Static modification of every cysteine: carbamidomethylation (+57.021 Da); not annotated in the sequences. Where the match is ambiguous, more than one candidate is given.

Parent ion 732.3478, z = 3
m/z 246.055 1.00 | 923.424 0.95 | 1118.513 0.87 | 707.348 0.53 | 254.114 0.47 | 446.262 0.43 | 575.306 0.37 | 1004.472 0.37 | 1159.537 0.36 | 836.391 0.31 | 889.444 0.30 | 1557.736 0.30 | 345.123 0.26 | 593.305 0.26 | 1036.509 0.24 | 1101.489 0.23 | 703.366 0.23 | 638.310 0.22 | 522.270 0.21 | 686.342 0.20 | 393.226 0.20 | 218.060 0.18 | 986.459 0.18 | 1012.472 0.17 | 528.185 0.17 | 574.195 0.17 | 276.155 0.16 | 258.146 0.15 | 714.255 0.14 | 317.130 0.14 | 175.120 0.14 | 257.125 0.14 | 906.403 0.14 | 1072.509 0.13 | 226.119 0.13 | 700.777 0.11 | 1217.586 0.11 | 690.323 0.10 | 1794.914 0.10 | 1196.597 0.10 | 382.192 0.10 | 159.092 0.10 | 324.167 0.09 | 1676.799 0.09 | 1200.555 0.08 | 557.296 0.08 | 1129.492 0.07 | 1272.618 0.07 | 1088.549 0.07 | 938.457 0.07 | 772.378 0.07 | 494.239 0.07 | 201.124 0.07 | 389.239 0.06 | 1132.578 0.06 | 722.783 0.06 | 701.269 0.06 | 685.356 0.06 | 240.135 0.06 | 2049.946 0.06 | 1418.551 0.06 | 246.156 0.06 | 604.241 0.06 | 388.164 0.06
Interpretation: GAQMIHPGYGFLSENAEFAR, confident, 99%
PTMs: none
Formula: C98H143N27O29S
Bond coverage: 13 of 19
Residues whose order the peaks leave open: G1-Q3, I5-H6, P7-G10
Marked peaks:
ion	m/z
y1	175.12
y2	246.16
b3	257.13
int. MIH	382.19
b4	388.16
y3	393.23
y4	522.27
y5	593.31
b6	638.31
y6-NH3	690.32
y6	707.35
y7	836.39
y8-NH3	906.40
y8	923.42
b10	1012.47
y9	1036.51
b11	1159.54
b12	1272.62
y14	1557.74
y15-H2O	1676.80
y18-NH3	2049.95

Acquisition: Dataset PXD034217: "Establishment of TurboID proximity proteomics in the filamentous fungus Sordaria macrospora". organism=Sordaria macrospora. Conditions of this sample: material: mycelium; medium: Sordaria Westergaard's medium with 50 nM biotin and 40 mg/L arginine; time: 4 days growth; treatment: biotin boost 10 µM, 30 min; extract: biotin affinity purification (Strep-Tactin). Digestion enzyme: trypsin. Instrument | Q Exactive HF. Multiply charged fragments may be listed at their singly charged m/z, since the data were charge-deconvoluted.